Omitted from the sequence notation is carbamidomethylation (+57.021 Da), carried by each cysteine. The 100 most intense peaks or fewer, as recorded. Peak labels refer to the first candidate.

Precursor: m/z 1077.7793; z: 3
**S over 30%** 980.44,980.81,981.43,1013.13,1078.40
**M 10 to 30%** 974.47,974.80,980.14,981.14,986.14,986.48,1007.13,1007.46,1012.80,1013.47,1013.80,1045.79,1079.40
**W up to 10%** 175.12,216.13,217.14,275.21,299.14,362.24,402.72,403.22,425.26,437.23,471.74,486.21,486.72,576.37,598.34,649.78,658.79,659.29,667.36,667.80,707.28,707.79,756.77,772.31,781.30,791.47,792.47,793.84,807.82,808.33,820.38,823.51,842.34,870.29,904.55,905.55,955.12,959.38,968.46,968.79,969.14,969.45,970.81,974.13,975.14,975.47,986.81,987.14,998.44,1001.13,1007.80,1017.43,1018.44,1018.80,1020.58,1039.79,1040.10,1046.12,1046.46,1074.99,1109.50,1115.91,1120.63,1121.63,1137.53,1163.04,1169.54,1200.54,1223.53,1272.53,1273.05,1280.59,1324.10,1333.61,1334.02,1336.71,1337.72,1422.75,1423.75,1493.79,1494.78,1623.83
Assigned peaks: no assignments
Hits: no reliable match
Precursor neutral mass: 3230.316 Da

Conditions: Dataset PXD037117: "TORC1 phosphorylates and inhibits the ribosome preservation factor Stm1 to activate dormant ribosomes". The study covers Saccharomyces cerevisiae and Homo sapiens. Sample conditions: extract: phosphopeptides (Fe(III)-IMAC enrichment). MS/MS acquired on Orbitrap Fusion Lumos.